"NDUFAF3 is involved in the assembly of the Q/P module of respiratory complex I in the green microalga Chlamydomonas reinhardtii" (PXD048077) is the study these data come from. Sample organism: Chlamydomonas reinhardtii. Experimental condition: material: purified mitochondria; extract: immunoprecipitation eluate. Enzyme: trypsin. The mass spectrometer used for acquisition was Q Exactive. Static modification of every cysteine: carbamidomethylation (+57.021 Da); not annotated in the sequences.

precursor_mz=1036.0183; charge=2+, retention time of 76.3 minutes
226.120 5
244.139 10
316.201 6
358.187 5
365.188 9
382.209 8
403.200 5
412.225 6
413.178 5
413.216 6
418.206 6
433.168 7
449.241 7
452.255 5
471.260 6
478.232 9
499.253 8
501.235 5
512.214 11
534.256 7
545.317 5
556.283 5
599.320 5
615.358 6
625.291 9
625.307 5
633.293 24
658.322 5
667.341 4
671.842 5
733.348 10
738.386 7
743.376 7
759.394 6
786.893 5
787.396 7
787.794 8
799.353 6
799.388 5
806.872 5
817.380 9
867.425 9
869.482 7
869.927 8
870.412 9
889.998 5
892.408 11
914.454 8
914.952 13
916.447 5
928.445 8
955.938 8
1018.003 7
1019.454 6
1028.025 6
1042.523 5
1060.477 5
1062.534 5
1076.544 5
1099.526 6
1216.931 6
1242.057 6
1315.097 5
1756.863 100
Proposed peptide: ATAAPSPAFVYQELFEMAK (prob. 0.99)
Mods: none
Formula: C96H143N21O28S
Calculated mass: 2070.0132 Da
Intensity explained: 40%
Bond coverage: 9 of 18
Protein: fumarate hydratase (CHLRE_06g254400v5, A8HYA9)
Measured neutral mass: 2070.022 Da
Cleavage: one end was not made by the enzyme
Labelled peaks:
y4 478.232
y5 625.307
y6 738.386
y7 867.425
y13^2 786.893
y15 1756.863
y16^2 914.454
b6 499.253
b8 667.341
b11 1076.544
y15-H2O^2 869.927
b3-H2O 226.120
a6 471.260
SPAF internal 403.200
YQEL internal 534.256
PSPAFV internal 599.320
y13^2 iso1 787.396
y16^2 iso1 914.952